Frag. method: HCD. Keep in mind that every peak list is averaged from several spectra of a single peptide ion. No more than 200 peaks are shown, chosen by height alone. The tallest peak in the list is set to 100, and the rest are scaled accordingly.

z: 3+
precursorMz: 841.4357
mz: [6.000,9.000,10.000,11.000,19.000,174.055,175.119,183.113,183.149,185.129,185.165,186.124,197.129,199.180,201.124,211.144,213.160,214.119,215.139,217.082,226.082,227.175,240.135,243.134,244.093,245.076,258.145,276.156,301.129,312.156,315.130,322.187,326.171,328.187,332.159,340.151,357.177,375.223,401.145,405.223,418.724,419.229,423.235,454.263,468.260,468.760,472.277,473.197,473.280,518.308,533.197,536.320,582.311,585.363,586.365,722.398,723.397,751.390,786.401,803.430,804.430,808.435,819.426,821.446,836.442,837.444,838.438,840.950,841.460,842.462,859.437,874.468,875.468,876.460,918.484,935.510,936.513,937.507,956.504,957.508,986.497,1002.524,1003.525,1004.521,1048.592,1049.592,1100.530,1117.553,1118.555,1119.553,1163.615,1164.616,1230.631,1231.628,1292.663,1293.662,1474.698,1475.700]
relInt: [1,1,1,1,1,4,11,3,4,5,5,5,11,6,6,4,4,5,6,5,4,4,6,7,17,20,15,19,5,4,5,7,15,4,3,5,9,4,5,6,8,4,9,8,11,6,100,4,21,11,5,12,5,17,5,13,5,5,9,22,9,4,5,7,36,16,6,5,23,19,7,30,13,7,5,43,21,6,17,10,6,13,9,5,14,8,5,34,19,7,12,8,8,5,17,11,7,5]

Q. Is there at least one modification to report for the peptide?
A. Yes, the peptide bears dioxidation on W16.

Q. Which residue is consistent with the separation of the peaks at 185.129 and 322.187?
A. The gap equals 137.058 and corresponds to histidine (H), which has a residue mass of 137.059.

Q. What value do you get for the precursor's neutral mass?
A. Result 2521.285 Da; calc: (m/z − 1.00728) × 3.

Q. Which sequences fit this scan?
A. AIHTLWNVLDELDQAW[Dioxidation]LPVEK
Match probability: 99%

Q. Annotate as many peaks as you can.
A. 276.156 is y2; 375.223 is y3; 472.277 is y4; 585.363 is y5; 803.430 is y6; 874.468 is y7; 1002.524 is y8; 1117.553 is y9; 1230.631 is y10; 1474.698 is y12; 185.129 is b2; 322.187 is b3; 423.235 is b4; 536.320 is b5; 722.398 is b6; 836.442 is b7; 418.724 is b7(2+); 935.510 is b8; 468.260 is b8(2+); 1048.592 is b9; 1163.615 is b10; 582.311 is b10(2+); 1292.663 is b11; 258.145 is y2-H2O; 454.263 is y4-H2O; 786.401 is y6-NH3; 1100.530 is y9-NH3; 405.223 is b4-H2O; 518.308 is b5-H2O; 918.484 is b8-NH3; 808.435 is a7; 183.149 is internal LP-CO; 185.165 is internal VL-CO; 186.124 is internal NV-CO; 197.129 is internal PV; 211.144 is internal LP; 213.160 is internal VL; 214.119 is internal NV; 215.139 is internal TL; 217.082 is internal DE-CO; 243.134 is internal EL; 244.093 is internal DQ; 245.076 is internal DE; 301.129 is internal WN; 315.130 is internal DQA; 326.171 is internal PVE; 328.187 is internal VLD; 332.159 is internal W[Dioxidation]L; 357.177 is internal LDQ; 533.197 is internal DQAW[Dioxidation]; 419.229 is b7(2+) iso1; 468.760 is b8(2+) iso1; 473.280 is y4 iso1; 586.365 is y5 iso1; 723.397 is b6 iso1; 804.430 is y6 iso1; 837.444 is b7 iso1; 838.438 is b7 iso2; 875.468 is y7 iso1; 876.460 is y7 iso2; 936.513 is b8 iso1; 937.507 is b8 iso2; 1003.525 is y8 iso1; 1004.521 is y8 iso2; 1049.592 is b9 iso1; 1118.555 is y9 iso1; 1119.553 is y9 iso2; 1164.616 is b10 iso1; 1231.628 is y10 iso1; 1293.662 is b11 iso1; 1475.700 is y12 iso1

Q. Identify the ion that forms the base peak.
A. What appears at m/z 472.277 is y4, namely the last 4 residues (PVEK), charge 1+.

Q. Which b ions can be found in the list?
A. b2, b3, b4, b5, b6, b7, b8, b9, b10 and b11.

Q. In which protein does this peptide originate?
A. 2,3-bisphosphoglycerate-dependent phosphoglycerate mutase (gpmA, P62707), residues 63 to 83.